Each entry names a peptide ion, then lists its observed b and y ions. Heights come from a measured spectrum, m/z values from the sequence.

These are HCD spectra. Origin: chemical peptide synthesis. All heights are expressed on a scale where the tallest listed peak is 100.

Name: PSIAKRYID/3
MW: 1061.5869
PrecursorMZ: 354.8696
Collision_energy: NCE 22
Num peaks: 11
134.045 10 y1+
185.092 3 b2+
298.176 1 b3+
383.216 8 y6++
408.740 3 b7++
439.758 15 y7++
465.282 12 b8++
483.274 100 y8++
566.293 3 y4+
694.388 4 y5+
765.425 11 y6+

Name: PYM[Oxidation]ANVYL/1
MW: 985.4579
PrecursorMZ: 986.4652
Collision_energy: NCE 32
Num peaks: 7
261.123 37 b2+
295.165 5 y2+
408.159 100 b3+
479.196 55 b4+
593.239 68 b5+
692.307 50 b6+
855.371 7 b7+

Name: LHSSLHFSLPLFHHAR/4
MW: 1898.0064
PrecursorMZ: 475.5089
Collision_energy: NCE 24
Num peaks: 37
175.119 4 y1+
192.111 6 y3++
246.156 5 y2+
251.150 35 b2+
260.641 14 y4++
334.175 6 y5++
338.182 28 b3+
383.215 23 y3+
390.717 1 y6++
408.893 3 y10+++
411.716 8 b7++
425.214 6 b4+
439.243 45 y7++
454.579 16 y11+++
455.233 8 b8++
492.274 2 y12+++
495.785 9 y8++
506.273 4 b13+++
511.775 10 b9++
520.274 18 y4+
521.284 8 y13+++
538.298 9 b5+
539.301 26 y9++
550.295 100 y14+++
551.960 2 b14+++
560.301 12 b10++
595.981 19 y15+++
612.835 40 y10++
616.843 9 b11++
667.342 8 y5+
675.357 6 b6+
681.365 4 y11++
690.377 3 b12++
780.426 2 y6+
781.423 2 y13++
877.479 11 y7+
1022.542 2 b9+

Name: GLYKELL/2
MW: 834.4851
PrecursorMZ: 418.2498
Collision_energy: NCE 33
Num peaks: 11
132.102 100 y1+
171.113 52 b2+
245.186 12 y2+
333.197 3 y5++
334.176 10 b3+
374.229 6 y3+
462.271 9 b4+
502.324 60 y4+
591.314 58 b5+
665.387 79 y5+
704.398 23 b6+

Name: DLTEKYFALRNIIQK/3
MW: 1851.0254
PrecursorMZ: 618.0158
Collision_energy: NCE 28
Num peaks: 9
147.113 50 y1+
229.118 33 b2+
633.372 33 y10++
697.419 50 y11++
732.896 33 b12++
761.941 50 y12++
789.438 50 b13++
812.464 100 y13++
853.467 17 b14++

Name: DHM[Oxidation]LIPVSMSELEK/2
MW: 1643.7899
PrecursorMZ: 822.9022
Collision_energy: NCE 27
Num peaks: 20
147.113 3 y1+
253.093 26 b2+
276.155 2 y2+
389.239 2 y3+
400.129 16 b3+
513.213 36 b4+
518.282 1 y4+
605.314 3 y5+
626.297 39 b5+
736.355 2 y6+
765.389 8 y13++
822.418 22 b7+
823.387 30 y7+
922.455 1 y8+
1019.508 100 y9+
1132.592 15 y10+
1245.676 13 y11+
1256.565 2 b11+
1392.711 11 y12+
1498.692 1 b13+

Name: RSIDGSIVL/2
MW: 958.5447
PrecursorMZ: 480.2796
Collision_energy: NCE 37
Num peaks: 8
132.102 28 y1+
231.170 19 y2+
357.224 3 b3+
472.251 45 b4+
529.273 11 b5+
616.305 100 b6+
729.389 69 b7+
828.457 9 b8+